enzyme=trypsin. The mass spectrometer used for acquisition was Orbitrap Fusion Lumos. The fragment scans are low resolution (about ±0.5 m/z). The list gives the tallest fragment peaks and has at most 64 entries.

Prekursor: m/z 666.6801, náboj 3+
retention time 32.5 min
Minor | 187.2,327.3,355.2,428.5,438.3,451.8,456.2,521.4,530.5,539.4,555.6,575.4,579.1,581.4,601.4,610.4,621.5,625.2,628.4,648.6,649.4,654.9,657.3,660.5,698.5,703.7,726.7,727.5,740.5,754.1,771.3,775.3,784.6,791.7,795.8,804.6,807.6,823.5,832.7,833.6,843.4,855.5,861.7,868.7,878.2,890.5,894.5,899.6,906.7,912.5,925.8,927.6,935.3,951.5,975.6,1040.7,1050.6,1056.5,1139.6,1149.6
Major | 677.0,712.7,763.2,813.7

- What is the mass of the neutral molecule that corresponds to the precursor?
  Applying (m/z − 1.00728) × 3 yields 1997.018 Da.

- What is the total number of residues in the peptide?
  Residues: 20.

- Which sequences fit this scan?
  1. EGGETTAPVDADRVAALVAR (very strong, 99%)

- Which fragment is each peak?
  b2 187.2
b5-H2O 456.2
y10²⁺ 521.4
b6 575.4
y13²⁺ 677.0
y14²⁺ 712.7
y15²⁺ 763.2
y16²⁺ 813.7
y8 855.5
y17²⁺ 878.2
y18²⁺ 906.7
b19²⁺ 912.5
y19²⁺ 935.3

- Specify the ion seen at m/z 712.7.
  For m/z 712.7, the assignment is y14²⁺: the last 14 residues (APVDADRVAALVAR), charge 2+.

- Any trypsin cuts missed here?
  Number missed: 1, directly after R13.

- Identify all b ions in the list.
  b2, b6 and b19.